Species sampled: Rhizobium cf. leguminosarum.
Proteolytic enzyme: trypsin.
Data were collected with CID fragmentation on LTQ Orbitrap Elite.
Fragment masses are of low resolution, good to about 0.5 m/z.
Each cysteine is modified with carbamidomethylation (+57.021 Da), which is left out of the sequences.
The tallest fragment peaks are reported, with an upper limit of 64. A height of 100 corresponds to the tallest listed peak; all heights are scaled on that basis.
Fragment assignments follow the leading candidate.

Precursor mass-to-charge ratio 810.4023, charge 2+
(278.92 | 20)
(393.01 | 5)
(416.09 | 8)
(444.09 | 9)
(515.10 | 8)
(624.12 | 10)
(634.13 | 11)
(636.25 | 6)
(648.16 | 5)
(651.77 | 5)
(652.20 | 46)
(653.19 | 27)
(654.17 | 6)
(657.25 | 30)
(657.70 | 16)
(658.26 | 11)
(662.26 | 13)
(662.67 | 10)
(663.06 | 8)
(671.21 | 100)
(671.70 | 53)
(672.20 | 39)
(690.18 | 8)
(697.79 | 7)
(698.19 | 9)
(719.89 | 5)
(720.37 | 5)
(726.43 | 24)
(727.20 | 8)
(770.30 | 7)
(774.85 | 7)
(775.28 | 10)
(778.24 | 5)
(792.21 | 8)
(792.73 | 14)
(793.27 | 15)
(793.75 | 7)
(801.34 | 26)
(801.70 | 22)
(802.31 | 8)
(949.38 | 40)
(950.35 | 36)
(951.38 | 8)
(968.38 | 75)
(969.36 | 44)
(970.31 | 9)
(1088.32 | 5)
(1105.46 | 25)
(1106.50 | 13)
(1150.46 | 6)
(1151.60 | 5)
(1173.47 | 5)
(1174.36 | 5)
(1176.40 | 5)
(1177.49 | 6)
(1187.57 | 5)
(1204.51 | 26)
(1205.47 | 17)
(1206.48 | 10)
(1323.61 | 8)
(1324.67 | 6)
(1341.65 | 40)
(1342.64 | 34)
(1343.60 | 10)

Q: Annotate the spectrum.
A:
278.92,y2+ or b4-H2O+
416.09,y3+
444.09,b5+
515.10,b6+
634.13,b7-H2O+
652.20,b7+
662.26,y12++ or b14-H2O++
671.21,y6+
671.70,b14++
697.79,y13++
719.89,b15++
726.43,y14++
770.30,y7+
775.28,y15++
801.34,precursor-H2O++
949.38,b10+
968.38,y9+
969.36,y9+ isotope
1105.46,y10+
1106.50,y10+ isotope
1176.40,y11+
1204.51,b13+
1205.47,b13+ isotope
1341.65,b14+
1342.64,b14+ isotope

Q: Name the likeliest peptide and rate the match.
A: APGAFAHPTVPSAHPY (0.99)

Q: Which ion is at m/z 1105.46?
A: m/z 1105.46 is assigned as y10+, that is, the last 10 residues (HPTVPSAHPY), charge 1+.

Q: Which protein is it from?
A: M3 family oligoendopeptidase (ELI03_18385, A0A4V2IJH2, Rhizobium leguminosarum), residues 376 to 391; the same sequence is also encoded elsewhere (other genes: 19).

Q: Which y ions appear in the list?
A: y3, y6, y7, y9, y10, y11, y13, y14 and y15.